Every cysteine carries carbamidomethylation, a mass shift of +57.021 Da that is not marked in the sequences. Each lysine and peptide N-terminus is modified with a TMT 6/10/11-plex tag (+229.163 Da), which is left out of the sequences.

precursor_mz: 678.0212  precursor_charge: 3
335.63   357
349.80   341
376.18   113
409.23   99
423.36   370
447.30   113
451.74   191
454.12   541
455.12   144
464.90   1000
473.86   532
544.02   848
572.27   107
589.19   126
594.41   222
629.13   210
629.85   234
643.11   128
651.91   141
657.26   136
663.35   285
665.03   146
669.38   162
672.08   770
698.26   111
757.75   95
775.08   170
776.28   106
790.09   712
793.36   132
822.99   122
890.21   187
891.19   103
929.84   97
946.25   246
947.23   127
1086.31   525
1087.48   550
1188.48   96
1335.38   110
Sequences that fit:
#1 SHPFFTPVDWAELTR (very high)
Molecular formula: C93[13C]4H139N22[15N]O25
Matched intensity: 60%
Cleavages seen: 9 of 14
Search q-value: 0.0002
Taxon: Mus musculus
Neutral mass: 2031.042 Da
Interpreted peaks: {"589.19": "y5", "775.08": "y6", "890.21": "y7", "1086.31": "y9", "544.02": "y9++", "594.41": "y10++", "790.09": "y13++", "454.12": "b2", "698.26": "b4", "349.80": "b4++", "423.36": "b5++", "946.25": "b6", "473.86": "b6++", "629.13": "b9++", "757.75": "b11++", "929.84": "b14++", "672.08": "p-H2O+++", "455.12": "b2 13C", "891.19": "y7 13C", "947.23": "b6 13C"}

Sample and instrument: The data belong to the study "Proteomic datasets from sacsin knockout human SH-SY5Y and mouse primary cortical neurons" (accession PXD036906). Species: Mus musculus. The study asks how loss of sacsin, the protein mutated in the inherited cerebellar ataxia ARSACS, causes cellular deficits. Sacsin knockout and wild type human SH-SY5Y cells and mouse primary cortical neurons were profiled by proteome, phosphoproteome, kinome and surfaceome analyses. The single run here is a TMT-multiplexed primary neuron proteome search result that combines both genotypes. The proteins underwent trypsin digestion. Fragmented using CID. Fragment m/z values are accurate only to about 0.5.